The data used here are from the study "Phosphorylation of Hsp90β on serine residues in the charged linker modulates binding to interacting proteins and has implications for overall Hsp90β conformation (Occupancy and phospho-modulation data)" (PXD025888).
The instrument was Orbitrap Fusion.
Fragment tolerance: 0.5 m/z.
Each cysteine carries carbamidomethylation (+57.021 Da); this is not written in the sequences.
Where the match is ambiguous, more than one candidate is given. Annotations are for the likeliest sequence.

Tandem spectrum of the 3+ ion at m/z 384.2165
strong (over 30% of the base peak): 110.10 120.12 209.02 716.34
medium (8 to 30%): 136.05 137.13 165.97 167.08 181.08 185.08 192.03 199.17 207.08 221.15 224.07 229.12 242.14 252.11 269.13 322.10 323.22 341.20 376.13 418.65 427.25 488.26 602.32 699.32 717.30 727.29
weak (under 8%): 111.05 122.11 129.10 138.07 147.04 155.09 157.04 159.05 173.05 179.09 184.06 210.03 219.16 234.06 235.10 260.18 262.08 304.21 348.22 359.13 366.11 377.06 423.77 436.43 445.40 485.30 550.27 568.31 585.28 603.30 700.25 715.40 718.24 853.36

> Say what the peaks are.
185.08 (y1 +R(+10.01)), 242.14 (y2 +G), 341.20 (y3 +V), 488.26 (y4 +F), 602.32 (y5 +N), 716.34 (y6 +N), 853.36 (y7 +H), 427.25 (y7(2+)), 167.08 (y1-H2O), 224.07 (y2-H2O), 585.28 (y5-NH3), 699.32 (y6-NH3), 199.17 (a2), 323.22 (y3-H2O or b6-H2O(2+)), 110.10 (immonium H), 120.12 (immonium F), 603.30 (y5 iso1), 700.25 (y6-NH3 iso1), 717.30 (y6 iso1)

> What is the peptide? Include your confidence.
ILAHNNFVGR(+10.01) (firm, 99%)

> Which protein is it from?
Insulin-like growth factor 2 mRNA-binding protein 1 (IGF2BP1, Q9NZI8), residues 281 to 290; it is shared, with other genes numbering 1.